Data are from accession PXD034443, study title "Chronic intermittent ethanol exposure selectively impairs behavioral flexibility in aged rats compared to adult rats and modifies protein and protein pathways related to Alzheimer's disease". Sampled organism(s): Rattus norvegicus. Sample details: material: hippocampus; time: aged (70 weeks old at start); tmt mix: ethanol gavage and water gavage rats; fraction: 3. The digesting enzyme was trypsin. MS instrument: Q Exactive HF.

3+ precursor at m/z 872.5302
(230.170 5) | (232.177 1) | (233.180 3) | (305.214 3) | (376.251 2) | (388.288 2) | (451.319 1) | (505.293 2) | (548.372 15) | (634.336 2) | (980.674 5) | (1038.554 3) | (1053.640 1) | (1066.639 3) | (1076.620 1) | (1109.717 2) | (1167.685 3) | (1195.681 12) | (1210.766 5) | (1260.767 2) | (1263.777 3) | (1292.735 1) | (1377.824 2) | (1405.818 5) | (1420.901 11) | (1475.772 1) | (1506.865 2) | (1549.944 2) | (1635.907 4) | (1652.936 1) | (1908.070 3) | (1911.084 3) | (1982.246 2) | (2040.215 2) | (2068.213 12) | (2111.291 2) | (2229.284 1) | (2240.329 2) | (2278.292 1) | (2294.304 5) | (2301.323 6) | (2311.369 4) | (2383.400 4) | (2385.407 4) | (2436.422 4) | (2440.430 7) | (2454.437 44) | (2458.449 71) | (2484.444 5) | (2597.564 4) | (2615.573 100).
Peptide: [+304.2071]-AEEK[+304.2071]EPLTEK[+304.2071]PK[+304.2071]
Confidence: 0.99
Chemical formula: C93[13C]28H203N19[15N]8O34 | Theoretical neutral mass: 2614.5688 Da | Error: -0.0 ppm | Bonds covered: 11 of 11 | Organism: Rattus norvegicus | Neutral mass: 2614.569 Da
Peak assignments: 305.21 (whole tag); 376.25 (b1); 451.32 (y1); 505.29 (b2); 548.37 (y2); 634.34 (b3); 980.67 (y3); 1066.64 (b4); 1109.72 (y4); 1167.69 (a5); 1195.68 (b5); 1210.77 (y5); 1292.74 (b6); 1377.82 (a7); 1405.82 (b7); 1420.90 (y7); 1506.87 (b8); 1549.94 (y8); 1635.91 (b9); 1982.25 (y9); 2040.22 (a10); 2068.21 (b10); 2111.29 (y10); 2240.33 (y11); 2615.57 (parent)